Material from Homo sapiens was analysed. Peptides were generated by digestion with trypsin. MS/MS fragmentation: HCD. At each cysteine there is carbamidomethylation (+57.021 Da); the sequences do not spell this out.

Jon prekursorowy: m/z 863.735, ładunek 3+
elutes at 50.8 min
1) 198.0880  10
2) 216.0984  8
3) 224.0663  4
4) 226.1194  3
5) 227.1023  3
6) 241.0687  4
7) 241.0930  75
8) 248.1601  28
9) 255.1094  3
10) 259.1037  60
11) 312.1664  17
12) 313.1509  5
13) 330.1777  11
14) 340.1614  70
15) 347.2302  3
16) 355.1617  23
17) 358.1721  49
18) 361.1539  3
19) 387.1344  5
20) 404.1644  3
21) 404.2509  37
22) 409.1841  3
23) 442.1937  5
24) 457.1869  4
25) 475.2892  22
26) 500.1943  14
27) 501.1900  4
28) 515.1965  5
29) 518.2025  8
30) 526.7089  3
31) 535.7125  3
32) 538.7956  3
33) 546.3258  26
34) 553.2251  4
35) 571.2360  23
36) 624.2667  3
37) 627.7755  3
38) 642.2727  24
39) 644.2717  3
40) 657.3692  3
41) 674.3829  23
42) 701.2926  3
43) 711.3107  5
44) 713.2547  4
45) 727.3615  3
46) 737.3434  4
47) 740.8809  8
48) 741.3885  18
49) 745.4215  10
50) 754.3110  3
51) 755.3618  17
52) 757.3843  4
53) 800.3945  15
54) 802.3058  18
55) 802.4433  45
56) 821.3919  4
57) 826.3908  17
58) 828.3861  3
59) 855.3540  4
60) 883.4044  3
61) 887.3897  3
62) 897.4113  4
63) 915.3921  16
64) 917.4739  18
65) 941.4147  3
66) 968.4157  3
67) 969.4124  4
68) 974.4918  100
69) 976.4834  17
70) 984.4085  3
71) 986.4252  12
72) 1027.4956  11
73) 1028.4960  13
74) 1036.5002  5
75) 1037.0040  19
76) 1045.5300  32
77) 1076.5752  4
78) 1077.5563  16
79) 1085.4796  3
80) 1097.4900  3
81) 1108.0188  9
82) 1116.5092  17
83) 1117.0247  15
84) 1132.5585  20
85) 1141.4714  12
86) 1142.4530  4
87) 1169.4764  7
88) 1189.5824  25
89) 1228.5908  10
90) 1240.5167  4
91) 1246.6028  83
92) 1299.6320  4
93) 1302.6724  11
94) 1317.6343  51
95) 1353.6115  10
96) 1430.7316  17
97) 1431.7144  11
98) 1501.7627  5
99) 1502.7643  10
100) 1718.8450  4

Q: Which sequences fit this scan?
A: (carb)-NTVCPEQSEALAGGSAGDGAQAAGVTK - very high

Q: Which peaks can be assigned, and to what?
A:
* 198.0880 = internal QS-H2O
* 216.0984 = internal QS
* 227.1023 = internal PE
* 241.0930 = b_2-H2O
* 248.1601 = y_2
* 259.1037 = b_2
* 330.1777 = a_3
* 340.1614 = b_3-H2O
* 347.2302 = y_3
* 355.1617 = internal PEQ
* 358.1721 = b_3
* 361.1539 = internal TVC
* 387.1344 = internal CPE
* 404.2509 = y_4
* 442.1937 = internal PEQS
* 475.2892 = y_5
* 500.1943 = b_4-H2O
* 515.1965 = internal CPEQ
* 518.2025 = b_4
* 546.3258 = y_6
* 571.2360 = internal PEQSE
* 642.2727 = internal PEQSEA
* 674.3829 = y_7
* 745.4215 = y_8
* 802.4433 = y_9
* 917.4739 = y_10
* 974.4918 = y_11
* 1027.4956 = y_23-H2O²⁺
* 1028.4960 = y_12-NH3
* 1036.5002 = y_23²⁺
* 1045.5300 = y_12
* 1116.5092 = y_24²⁺
* 1132.5585 = y_13
* 1142.4530 = b_10-NH3
* 1189.5824 = y_14
* 1228.5908 = y_15-H2O
* 1246.6028 = y_15
* 1299.6320 = y_16-H2O
* 1317.6343 = y_16
* 1430.7316 = y_17
* 1501.7627 = y_18